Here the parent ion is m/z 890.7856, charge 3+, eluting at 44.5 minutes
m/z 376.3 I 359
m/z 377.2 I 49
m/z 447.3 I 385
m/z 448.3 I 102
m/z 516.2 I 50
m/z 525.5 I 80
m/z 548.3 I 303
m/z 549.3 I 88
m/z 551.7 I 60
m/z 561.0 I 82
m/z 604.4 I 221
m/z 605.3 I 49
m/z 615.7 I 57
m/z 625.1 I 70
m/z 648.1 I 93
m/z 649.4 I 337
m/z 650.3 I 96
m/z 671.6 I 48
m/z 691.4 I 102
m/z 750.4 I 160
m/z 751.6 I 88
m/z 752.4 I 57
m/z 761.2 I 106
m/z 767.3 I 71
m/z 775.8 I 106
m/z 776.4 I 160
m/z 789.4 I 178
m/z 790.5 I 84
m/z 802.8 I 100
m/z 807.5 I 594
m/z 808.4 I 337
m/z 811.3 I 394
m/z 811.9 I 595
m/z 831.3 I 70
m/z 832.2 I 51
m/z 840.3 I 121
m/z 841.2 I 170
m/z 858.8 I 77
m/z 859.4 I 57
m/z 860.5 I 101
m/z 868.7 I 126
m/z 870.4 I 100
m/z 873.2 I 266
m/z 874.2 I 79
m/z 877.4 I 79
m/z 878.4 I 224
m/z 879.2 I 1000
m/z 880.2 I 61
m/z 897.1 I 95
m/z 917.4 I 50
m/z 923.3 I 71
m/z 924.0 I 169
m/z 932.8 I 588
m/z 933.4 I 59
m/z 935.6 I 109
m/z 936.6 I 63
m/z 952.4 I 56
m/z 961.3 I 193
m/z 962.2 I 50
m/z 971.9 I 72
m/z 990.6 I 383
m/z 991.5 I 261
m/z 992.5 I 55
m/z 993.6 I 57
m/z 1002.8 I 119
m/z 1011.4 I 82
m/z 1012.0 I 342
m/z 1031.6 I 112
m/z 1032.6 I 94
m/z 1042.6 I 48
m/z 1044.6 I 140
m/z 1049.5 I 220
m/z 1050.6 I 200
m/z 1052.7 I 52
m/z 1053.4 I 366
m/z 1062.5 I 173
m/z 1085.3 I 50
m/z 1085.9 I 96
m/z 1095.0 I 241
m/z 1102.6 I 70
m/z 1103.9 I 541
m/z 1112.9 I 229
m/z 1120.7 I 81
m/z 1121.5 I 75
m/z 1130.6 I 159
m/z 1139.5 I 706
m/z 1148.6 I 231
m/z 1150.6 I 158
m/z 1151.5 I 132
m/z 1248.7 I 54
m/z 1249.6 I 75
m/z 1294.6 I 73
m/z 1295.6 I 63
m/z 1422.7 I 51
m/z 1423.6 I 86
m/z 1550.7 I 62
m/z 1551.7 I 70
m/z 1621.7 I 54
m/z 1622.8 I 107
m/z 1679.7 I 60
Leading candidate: [+229.1629]-SSSISGEIC[+57.0215]GSQQAGGGAGTTTAK[+229.1629] (confidence 99%)
Molecular formula: C102[13C]8H186N30[15N]2O42S; Monoisotopic mass: 2669.3332 Da; Matched intensity: 51%; Source protein: Regulating synaptic membrane exocytosis protein 3 (RIMS3, Q9UJD0); Residues: 20-43; Species: Homo sapiens; Neutral mass: 2669.335 Da; Order not shown by the fragments: S1-I4, G6-E7, G10-S11, A23-K24
Ion assignments:
ion	m/z
y1 or a2	376.3
y2	447.3
y2 isotope	448.3
y10^2	525.5
y3	548.3
y3 isotope	549.3
y11^2	561.0
b4	604.4
b4 isotope	605.3
y12^2	625.1
y4	649.4
y4 isotope	650.3
b5	691.4
y5	750.4
y5 isotope	751.6
y15^2	761.2
b13^2	775.8
y6-H2O	789.4
y6-H2O isotope	790.5
y6	807.5
y6 isotope	808.4
b14^2	811.3
y16^2	841.2
y7-H2O	860.5
b16^2	868.7
b7	877.4
y7	878.4
b17^2	897.1
b18^2	932.8
y8	935.6
y8 isotope	936.6
y19^2 or b8	990.6
b20^2	1012.0
y10-H2O	1031.6
y10	1049.5
b21^2	1062.5
y11-H2O	1102.6
b22^2	1112.9
y11	1120.7
b9	1150.6
b9 isotope	1151.5
y12	1248.7
b11	1294.6
b11 isotope	1295.6
b12	1422.7
b13	1550.7
b13 isotope	1551.7
b14	1621.7

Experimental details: Organism(s): Homo sapiens. Experimental condition: run type: fraction series; strain: Jurkat; material: cells; health: T-cell acute lymphoblastic leukemia cell line; time: 4 hours; tmt channels: vehicle (DMSO) x3, ALV1 1 µM, ALV2 1 µM; fraction: 2. Proteolysis: trypsin. Fragmentation was carried out by CID, with Orbitrap Fusion Lumos as the instrument. Expect fragment mass errors of up to 0.5 m/z.